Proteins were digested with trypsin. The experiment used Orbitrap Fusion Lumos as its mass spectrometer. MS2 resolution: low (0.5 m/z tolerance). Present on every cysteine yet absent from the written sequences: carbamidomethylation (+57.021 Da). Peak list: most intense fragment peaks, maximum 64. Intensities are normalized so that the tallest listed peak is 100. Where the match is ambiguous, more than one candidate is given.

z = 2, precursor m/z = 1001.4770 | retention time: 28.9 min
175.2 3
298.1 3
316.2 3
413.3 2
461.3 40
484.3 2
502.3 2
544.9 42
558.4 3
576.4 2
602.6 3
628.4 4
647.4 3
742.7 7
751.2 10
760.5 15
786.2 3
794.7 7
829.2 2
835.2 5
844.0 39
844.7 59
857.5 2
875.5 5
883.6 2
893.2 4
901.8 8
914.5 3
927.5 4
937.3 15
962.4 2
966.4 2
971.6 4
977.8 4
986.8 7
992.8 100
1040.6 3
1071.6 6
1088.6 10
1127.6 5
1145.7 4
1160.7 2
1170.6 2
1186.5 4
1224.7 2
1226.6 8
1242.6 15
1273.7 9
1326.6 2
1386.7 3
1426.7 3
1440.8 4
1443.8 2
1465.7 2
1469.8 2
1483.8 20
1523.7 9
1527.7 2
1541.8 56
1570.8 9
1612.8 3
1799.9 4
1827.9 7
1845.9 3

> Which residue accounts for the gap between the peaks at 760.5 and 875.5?
With a residue mass of 115.0, aspartate (D) matches the gap of 115.0.

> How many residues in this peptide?
It contains 20 residues.

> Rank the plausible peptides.
EADVSPLSDGRDLADASGAR, secure

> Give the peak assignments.
y1: 175.2
y5: 461.3
y6: 576.4
y7: 647.4
y8: 760.5
y9: 875.5
y11: 1088.6
y11(2+): 544.9
y12(2+): 602.6
y15(2+): 751.2
y16(2+): 794.7
y17(2+): 844.0
y18(2+): 901.8
y19(2+): 937.3
b3: 316.2
b5: 502.3
b9: 914.5
b10: 971.6
b11: 1127.6
b12: 1242.6
b14: 1426.7
b15: 1541.8
b16: 1612.8
b19: 1827.9
y6-18: 558.4
y9-18: 857.5
y11-17: 1071.6
y12-17: 1186.5
y13-17: 1273.7
y14-17: 1386.7
y15-17: 1483.8
y16-17: 1570.8
b3-18: 298.1
b5-18: 484.3
b12-18: 1224.7
b15-18: 1523.7
a19: 1799.9
parent-18(2+): 992.8

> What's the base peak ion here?
At m/z 992.8 the ion is parent-18(2+), which denotes the whole peptide after loss of water.

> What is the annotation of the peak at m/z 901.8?
It is y18(2+) at m/z 901.8: the last 18 residues (DVSPLSDGRDLADASGAR), charge 2+.

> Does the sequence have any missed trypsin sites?
It contains 1, located after R11.

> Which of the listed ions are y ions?
y1, y5, y6, y7, y8, y9, y11, y12, y15, y16, y17, y18 and y19.